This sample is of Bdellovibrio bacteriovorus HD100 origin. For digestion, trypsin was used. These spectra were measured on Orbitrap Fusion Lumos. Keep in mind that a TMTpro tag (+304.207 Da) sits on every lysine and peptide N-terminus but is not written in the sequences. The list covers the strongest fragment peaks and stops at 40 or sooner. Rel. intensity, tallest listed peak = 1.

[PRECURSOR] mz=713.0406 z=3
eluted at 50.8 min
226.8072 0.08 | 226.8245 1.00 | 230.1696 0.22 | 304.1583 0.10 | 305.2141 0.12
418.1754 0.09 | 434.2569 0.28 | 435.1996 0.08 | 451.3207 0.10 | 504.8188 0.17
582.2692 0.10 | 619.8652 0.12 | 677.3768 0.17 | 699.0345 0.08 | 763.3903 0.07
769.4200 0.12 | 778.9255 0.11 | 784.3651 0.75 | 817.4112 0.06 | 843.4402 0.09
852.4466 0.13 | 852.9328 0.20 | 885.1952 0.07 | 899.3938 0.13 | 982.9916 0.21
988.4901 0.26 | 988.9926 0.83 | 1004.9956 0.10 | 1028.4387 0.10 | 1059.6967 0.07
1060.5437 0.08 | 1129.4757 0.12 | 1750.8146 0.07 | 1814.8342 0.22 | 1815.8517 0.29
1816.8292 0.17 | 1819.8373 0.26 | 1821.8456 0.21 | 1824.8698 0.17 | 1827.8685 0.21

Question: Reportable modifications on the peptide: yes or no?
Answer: No modifications to list.

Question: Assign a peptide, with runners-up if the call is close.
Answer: EAAKTEDTTFMER
Conf.: confident, 99%

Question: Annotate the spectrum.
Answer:
m/z 304.1583: y2
m/z 305.2141: intact tag
m/z 418.1754: y3-17
m/z 434.2569: b1
m/z 435.1996: y3
m/z 504.8188: b4(2+)
m/z 582.2692: y4
m/z 619.8652: b6(2+)
m/z 677.3768: b7(2+)
m/z 769.4200: b9-18(2+)
m/z 784.3651: y6
m/z 843.4402: b10-17(2+)
m/z 899.3938: y7
m/z 1028.4387: y8
m/z 1129.4757: y9

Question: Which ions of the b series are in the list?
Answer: b1, b4, b6 and b7.

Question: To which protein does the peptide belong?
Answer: GTP pyrophosphokinase (Bd1570, Q6MMQ6), residues 565 to 577.

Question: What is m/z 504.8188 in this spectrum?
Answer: m/z 504.8188 is identified as b4(2+), representing the first 4 residues (EAAK), charge 2+.